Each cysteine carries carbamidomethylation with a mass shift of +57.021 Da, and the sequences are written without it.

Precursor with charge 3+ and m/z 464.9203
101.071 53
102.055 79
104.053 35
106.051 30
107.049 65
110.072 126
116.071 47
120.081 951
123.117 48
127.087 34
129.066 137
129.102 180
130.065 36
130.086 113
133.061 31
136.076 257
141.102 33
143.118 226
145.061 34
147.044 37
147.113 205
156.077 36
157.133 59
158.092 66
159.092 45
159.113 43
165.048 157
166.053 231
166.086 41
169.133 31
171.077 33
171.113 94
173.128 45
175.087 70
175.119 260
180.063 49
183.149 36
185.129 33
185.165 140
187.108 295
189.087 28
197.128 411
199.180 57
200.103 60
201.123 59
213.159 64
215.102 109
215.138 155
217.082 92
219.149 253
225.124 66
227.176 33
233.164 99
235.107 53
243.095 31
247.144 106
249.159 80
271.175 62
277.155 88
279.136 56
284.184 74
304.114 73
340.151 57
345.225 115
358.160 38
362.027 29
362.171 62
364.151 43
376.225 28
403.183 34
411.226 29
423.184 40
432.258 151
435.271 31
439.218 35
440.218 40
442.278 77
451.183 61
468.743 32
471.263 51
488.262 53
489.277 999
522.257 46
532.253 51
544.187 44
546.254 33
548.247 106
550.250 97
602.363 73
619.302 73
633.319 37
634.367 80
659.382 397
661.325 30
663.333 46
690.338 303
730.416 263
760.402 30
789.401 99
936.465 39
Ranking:
1) VSTDFLAGLGSGLR (confident, 99%)
PTMs: none
Elemental formula: C61H101N17O20
Monoisotopic mass: 1391.7409 Da
Protein: Chondroadherin-like protein (chadlb, F1Q881)
Residues: 616-629
Organism: Danio rerio
Ion assignments:
| m/z | ion |
|---|---|
| 489.277 | y5 |
| 120.081 | immonium F |
| 659.382 | y7 |
| 187.108 | b2 |
| 730.416 | y8 |
| 175.119 | y1 |
| 432.258 | y4 |
| 345.225 | y3 |
| 550.250 | b5 |
| 304.114 | int STD |
| 602.363 | y6 |
| 158.092 | y1-NH3 |
| 271.175 | y2-NH3 |
| 451.183 | int STDF |
| 471.263 | y5-H2O |
| 522.257 | a5 |
| 663.333 | b6 |
| 159.113 | a2 |
| 364.151 | int TDF |
| 403.183 | b4 |

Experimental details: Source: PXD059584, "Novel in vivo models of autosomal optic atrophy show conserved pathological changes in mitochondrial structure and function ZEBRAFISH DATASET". Material from Danio rerio was analysed. The enzyme used for digestion was trypsin. Instrument used: Q Exactive. Where isotope peaks gave a fragment's charge, it was converted to its singly charged m/z.